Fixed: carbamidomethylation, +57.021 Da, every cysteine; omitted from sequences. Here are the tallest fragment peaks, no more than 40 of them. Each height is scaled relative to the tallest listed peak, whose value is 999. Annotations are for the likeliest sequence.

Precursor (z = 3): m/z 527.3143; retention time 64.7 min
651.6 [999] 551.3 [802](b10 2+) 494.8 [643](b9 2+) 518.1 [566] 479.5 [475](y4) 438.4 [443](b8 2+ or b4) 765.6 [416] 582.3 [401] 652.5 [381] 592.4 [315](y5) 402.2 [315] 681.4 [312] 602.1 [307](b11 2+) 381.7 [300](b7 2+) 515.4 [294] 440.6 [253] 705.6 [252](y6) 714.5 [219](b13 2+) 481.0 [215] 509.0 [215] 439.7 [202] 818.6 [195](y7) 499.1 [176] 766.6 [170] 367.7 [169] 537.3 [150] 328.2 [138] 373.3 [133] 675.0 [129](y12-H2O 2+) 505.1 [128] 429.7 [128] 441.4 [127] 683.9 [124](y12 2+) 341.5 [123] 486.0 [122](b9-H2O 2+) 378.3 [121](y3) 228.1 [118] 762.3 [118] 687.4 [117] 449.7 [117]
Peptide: NVSHNPLLLLTPQK[Label:13C(6)] (0.99)
Modified residues: a heavy SILAC label on K14
Calculated monoisotopic mass: 1578.9189 Da
Precursor error: +1.4 ppm
Share of listed intensity explained: 41%
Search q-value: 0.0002
Source protein: Cytosolic phospholipase A2 (Pla2g4a, P47713)
Organism: Mus musculus

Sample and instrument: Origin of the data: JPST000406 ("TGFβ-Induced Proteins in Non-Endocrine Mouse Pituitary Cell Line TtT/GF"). Organism of origin: Mus musculus. Conditions of this sample: strain: TtT/GF; material: cultured cells; silac mix: vehicle (light) and TGFβ (heavy); fraction: fraction 20. Protease for the digest: trypsin. Analysis was carried out on LTQ Orbitrap. Fragment tolerance: 0.5 m/z.